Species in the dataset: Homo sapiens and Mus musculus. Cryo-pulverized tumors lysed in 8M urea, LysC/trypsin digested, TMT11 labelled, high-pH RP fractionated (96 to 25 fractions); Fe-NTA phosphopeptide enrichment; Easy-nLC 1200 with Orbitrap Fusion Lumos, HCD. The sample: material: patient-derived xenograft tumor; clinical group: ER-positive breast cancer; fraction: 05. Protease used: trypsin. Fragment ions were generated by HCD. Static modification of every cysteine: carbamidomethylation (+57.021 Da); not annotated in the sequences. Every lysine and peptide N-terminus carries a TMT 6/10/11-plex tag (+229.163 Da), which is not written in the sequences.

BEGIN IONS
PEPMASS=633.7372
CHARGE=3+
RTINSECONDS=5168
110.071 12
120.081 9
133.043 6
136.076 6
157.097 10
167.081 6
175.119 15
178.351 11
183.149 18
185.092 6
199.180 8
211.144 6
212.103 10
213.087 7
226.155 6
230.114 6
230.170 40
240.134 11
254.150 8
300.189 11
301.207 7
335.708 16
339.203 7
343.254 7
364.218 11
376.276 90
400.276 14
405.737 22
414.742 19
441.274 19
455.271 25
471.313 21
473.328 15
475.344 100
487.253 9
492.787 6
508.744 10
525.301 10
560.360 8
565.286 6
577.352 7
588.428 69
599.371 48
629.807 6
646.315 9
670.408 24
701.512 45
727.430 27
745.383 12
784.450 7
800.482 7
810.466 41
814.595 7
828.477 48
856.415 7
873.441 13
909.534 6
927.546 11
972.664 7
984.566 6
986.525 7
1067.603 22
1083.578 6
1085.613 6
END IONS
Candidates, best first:
#1 AVAQAGTVGTLLIVK (prob. 99%)
Molecular formula: C81[13C]8H157N19[15N]2O23; Monoisotopic mass: 1898.1970 Da; Precursor mass error: -3.8 ppm; Share of listed intensity explained: 62%; Backbone bonds with an ion: 14 of 14
Peak assignments:
internal VG: 157.097
internal AGT-H2O: 212.103
internal AGT: 230.114
intact tag: 230.170
b1: 301.207
y1: 376.276
b2: 400.276
b3: 471.313
y2: 475.344
y3: 588.428
b4: 599.371
b5: 670.408
y4: 701.512
b6: 727.430
a7: 800.482
b7-H2O: 810.466
y5: 814.595
b7: 828.477
b8-H2O: 909.534
b8: 927.546
y7: 972.664
b9: 984.566
b10-H2O: 1067.603
b10: 1085.613